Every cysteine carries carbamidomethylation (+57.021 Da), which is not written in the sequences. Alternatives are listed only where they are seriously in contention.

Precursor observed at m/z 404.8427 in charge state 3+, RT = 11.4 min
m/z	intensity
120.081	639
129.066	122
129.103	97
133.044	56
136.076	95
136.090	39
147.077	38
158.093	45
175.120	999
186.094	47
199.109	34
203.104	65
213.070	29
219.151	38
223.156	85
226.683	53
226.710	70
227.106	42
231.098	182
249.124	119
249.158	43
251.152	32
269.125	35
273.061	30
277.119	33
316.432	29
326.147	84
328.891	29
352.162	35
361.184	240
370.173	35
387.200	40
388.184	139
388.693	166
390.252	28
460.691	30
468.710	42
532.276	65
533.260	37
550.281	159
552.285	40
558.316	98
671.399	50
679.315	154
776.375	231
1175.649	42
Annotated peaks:
- y1, 175.12
- y3, 390.25
- y4, 550.28
- y5, 679.32
- y6, 776.38
- y6²⁺, 388.69
- y7²⁺, 468.71
- b2, 277.12
- y1-NH3, 158.09
- y4-H2O, 532.28
- y4-NH3, 533.26
- a2, 249.12
- internal PE-CO, 199.11
- internal PE, 227.11
- imm. F, 120.08
- imm. C(cam), 133.04
Candidate peptides:
* FECPECSKR (very strong, 99%)
Mods: only the fixed ones; Elemental formula: C49H77N15O17S2; Monoisotopic mass: 1211.5063 Da; Share of listed intensity explained: 59%; Protein's organism: Homo sapiens; Observed mass: 1211.506 Da; Residues whose order the peaks leave open: F1-E2, S7-K8

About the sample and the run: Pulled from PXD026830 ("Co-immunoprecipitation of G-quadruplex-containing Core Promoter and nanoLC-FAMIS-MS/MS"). Source species: Homo sapiens. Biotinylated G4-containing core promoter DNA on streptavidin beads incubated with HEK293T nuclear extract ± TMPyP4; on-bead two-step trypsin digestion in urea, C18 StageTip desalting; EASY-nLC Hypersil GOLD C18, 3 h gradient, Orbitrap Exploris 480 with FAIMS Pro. Recorded for this sample: strain: HEK293T; material: nuclear extract; extract: pull-down with biotinylated G4-containing core promoter DNA; treatment: vehicle (DMSO). Peptides were generated by digestion with trypsin. Run on Orbitrap Exploris 480, fragmented with HCD.